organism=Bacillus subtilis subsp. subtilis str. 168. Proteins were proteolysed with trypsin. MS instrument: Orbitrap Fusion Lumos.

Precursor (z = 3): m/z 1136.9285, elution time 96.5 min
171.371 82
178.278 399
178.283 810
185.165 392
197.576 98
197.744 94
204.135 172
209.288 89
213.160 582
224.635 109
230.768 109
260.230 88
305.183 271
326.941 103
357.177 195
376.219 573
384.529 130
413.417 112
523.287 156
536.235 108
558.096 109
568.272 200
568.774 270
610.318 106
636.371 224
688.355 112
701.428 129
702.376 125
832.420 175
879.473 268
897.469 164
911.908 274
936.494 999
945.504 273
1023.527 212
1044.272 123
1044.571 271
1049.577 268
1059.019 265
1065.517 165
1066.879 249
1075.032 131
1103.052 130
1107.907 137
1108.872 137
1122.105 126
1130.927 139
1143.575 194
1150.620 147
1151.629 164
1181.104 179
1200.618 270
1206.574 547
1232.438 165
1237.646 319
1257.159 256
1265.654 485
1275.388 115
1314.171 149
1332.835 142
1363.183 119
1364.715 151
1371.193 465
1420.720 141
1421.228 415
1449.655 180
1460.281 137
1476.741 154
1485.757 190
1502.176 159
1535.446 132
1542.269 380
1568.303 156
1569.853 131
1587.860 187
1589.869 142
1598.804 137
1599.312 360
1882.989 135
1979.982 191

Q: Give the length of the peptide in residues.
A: 30 residues long.

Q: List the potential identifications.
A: VLIDQVNDLLGIHLENEEVDTIGGWFLTQK - confident, 98%

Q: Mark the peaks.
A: a2 = 185.165, b2 = 213.160, internal-IDQ = 357.177, y3 = 376.219, y5 = 636.371, y7 = 879.473, b8 = 897.469, y8 = 936.494, y9 = 1049.577, precursor-H2O 3+ = 1130.927, y20 2+ = 1143.575, y10 = 1150.620, y10 isotope = 1151.629, y11 = 1265.654, y23 2+ = 1314.171, y12 = 1364.715, y24 2+ = 1371.193, y25 2+ = 1420.720, y25 2+ isotope = 1421.228, y13-NH3 = 1476.741, y27 2+ = 1542.269, y28 2+ = 1598.804, y28 2+ isotope = 1599.312

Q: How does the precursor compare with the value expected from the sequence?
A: The deviation from the calculated m/z of 1136.9277 is +0.7 ppm.